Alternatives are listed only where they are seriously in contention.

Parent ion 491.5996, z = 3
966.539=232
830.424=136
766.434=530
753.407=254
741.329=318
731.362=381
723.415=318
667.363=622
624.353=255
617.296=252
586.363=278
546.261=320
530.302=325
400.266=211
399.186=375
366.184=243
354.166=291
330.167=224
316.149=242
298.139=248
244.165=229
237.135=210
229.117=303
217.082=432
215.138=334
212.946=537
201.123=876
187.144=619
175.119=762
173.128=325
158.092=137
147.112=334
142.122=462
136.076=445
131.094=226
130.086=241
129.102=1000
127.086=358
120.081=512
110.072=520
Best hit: ITDLSIVHM(ox)K(carb)TR - 40%
Observed mass: 1471.777 Da
Explained peaks:
175.119,y1
731.362,y5
366.184,y5^2+
830.424,y6
215.138,b2
330.167,b3
158.092,y1-NH3
530.302,y4-CH4SO
667.363,y5-CH4SO
766.434,y6-CH4SO
187.144,a2
298.139,int DLS-H2O
316.149,int DLS
110.072,imm. H

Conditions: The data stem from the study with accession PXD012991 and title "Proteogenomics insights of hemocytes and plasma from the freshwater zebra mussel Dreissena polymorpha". The sample comes from Dreissena polymorpha. Proteolytic enzyme: trypsin. Spectra were acquired on Q Exactive.